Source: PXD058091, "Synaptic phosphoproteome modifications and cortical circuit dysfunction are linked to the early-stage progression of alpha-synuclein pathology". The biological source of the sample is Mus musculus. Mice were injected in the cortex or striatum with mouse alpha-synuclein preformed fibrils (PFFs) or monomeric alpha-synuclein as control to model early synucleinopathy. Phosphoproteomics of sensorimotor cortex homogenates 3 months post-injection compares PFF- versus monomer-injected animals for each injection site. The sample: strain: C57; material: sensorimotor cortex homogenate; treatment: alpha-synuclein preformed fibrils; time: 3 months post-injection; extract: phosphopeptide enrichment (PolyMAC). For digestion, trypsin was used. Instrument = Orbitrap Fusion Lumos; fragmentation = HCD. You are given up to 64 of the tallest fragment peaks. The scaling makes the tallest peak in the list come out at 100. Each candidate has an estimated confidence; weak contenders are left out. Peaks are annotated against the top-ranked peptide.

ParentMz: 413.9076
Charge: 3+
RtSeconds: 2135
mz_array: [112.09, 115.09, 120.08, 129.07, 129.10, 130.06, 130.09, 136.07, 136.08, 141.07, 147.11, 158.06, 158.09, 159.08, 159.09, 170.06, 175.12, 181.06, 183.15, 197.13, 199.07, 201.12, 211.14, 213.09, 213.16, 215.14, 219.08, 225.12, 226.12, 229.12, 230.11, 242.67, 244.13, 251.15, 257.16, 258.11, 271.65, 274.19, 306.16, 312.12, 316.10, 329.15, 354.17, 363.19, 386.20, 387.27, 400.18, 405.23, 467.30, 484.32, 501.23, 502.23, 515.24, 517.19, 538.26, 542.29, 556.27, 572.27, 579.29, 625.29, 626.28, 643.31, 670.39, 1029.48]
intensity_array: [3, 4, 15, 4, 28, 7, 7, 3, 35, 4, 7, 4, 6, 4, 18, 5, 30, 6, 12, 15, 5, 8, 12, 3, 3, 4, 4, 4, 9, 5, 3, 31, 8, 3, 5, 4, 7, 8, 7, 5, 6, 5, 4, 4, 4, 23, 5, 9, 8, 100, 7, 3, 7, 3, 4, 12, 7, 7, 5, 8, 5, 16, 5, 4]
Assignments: immonium R-NH3 112.09, y1-NH3 158.09, y1 175.12, int(IP-CO) 183.15, int(IP) 211.14, int(LV) 213.16, b2-H2O 226.12, y4²⁺ 242.67, b2 244.13, y2-NH3 257.16, int(QE) 258.11, y2 274.19, int(QEA) 329.15, y3 387.27, int(QEAA) 400.18, y4-NH3 467.30, y4 484.32, b4 501.23, b5 572.27, b6-H2O 625.29, b6-NH3 626.28, b6 643.31
Peptide matches:
- DKQEAAIPLVR 0.98
Molecular formula: C54H94N16O17; Calculated monoisotopic mass: 1238.6983 Da; Error: +2.2 ppm; Explained intensity: 51%; Protein match: Ras GTPase-activating protein 3 (Rasa3, Q60790); Location: 330-340